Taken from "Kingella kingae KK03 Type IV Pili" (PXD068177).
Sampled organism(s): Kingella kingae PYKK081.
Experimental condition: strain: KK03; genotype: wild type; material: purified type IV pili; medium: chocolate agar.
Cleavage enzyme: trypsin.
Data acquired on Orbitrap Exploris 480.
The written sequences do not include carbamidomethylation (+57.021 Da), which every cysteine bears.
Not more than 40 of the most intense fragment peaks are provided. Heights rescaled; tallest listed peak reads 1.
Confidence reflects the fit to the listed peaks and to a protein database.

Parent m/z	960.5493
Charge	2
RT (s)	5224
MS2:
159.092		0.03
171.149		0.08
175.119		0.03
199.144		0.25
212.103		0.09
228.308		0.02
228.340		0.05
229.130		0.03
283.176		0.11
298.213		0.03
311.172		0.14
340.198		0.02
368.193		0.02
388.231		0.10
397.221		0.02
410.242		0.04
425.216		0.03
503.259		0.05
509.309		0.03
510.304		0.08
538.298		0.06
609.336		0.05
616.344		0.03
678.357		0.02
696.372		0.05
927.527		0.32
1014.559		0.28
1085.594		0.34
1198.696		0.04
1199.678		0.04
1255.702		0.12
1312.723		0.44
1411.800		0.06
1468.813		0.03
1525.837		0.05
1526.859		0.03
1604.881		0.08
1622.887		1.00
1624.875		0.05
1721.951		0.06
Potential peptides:
* VVVPGGVGGLASPTLLDVNR	firm, 99%
Chemical formula: C85H146N24O26 | Error: +0.0 ppm | Share of listed intensity explained: 83% | Backbone bonds with an ion: 14 of 19 | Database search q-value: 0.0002 | Protein's organism: Kingella kingae | Observed mass: 1919.084 Da | Stretches of unproven order: G9-L10, P13-L15, V18-N19
Peak annotations:
171.149,a2
175.119,y1
199.144,b2
212.103,internal PGG
298.213,b3
311.172,internal VPGG
368.193,internal PGGVG
388.231,y3
425.216,internal PGGVGG
503.259,y4
509.309,b6
616.344,y5
927.527,y8
1014.559,y9
1085.594,y10
1255.702,y12
1312.723,y13
1411.800,y14
1468.813,y15
1525.837,y16
1604.881,y17-H2O
1622.887,y17
1721.951,y18